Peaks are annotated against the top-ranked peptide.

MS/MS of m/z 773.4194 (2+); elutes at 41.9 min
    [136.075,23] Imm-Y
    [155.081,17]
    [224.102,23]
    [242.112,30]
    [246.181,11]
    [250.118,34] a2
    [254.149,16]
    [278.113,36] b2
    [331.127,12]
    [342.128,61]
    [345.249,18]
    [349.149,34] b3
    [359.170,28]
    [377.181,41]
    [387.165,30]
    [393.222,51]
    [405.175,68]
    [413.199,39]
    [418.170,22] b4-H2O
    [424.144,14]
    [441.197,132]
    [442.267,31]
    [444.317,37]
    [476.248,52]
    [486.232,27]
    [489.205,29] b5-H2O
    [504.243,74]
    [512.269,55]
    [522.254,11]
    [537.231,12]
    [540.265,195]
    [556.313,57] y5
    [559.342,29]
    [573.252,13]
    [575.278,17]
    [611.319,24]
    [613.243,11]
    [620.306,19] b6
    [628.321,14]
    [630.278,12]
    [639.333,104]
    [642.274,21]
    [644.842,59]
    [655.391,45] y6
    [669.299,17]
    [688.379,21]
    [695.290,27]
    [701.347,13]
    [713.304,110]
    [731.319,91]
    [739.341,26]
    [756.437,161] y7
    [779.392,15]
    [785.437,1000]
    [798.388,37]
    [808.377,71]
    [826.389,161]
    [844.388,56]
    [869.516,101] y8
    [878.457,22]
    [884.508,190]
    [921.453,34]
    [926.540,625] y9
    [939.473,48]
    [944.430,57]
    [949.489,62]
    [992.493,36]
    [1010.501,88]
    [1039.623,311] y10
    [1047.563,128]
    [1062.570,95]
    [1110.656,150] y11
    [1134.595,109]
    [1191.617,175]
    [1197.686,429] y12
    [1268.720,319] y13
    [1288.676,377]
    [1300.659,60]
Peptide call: NYASALGLTVNPLGR
Est. probability: 99%
Formula: C68H112N20O21
Matched intensity: 35%
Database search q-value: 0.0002
Precursor neutral mass: 1544.824 Da
Order taken from the database: N1-Y2, N11-R15

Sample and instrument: The analysed material came from Polytomella sp. SAG 198.80. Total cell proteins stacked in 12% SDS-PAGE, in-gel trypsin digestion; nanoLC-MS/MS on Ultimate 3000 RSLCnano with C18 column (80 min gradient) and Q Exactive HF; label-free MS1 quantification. Proteins were subjected to digestion with trypsin. Acquired on Q Exactive HF.